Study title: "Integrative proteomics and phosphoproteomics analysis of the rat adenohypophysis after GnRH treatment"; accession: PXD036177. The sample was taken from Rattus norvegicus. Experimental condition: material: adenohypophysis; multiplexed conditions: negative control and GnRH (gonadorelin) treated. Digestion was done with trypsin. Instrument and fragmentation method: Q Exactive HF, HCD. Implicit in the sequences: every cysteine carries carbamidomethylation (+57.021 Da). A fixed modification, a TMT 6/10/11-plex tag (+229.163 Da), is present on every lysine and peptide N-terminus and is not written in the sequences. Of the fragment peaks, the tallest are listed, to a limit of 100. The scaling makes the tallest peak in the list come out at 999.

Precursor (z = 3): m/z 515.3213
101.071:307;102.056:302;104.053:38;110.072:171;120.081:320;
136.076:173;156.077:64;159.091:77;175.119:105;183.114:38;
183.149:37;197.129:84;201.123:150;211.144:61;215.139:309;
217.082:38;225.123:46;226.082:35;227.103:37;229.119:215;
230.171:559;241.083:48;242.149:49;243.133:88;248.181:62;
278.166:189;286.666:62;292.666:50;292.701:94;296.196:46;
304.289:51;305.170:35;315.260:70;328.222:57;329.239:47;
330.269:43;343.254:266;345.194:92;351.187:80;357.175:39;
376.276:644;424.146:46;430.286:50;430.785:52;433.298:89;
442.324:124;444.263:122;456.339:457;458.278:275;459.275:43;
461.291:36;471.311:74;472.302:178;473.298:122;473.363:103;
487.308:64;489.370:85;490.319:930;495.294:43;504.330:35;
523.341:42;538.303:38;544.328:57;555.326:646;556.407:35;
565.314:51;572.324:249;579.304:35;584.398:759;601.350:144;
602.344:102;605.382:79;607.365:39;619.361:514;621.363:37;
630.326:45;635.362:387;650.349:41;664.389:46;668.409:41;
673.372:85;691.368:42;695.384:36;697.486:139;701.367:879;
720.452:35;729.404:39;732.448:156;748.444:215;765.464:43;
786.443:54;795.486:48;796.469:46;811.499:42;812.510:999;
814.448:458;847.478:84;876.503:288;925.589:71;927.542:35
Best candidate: ILQLDLENK (confidence 99%)
Modified residues: only the fixed ones; Calculated mass: 1542.9387 Da; Share of listed intensity explained: 43%; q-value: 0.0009; Protein: GRIP and coiled-coil domain-containing protein 1 (Gcc1, A6IEA5); Species: Rattus norvegicus; Residues the ladder does not order: none
Annotated peaks: y1 +K = 376.276 | y2 +N = 490.319 | y3 +E = 619.361 | y4 +L = 732.448 | y5 +D = 847.478 | y8^2+ +LQL = 601.350 | b1 +I = 343.254 | b2 +L = 456.339 | b3 +Q = 584.398 | b4 +L = 697.486 | b5 +D = 812.510 | b6 +L = 925.589 | y2-NH3 = 473.298 | b5-NH3 = 795.486 | a1 = 315.260 | a3 = 556.407 | internal QLD = 357.175 | imm(Q) = 101.071 | imm(E) = 102.056 | intact tag = 230.171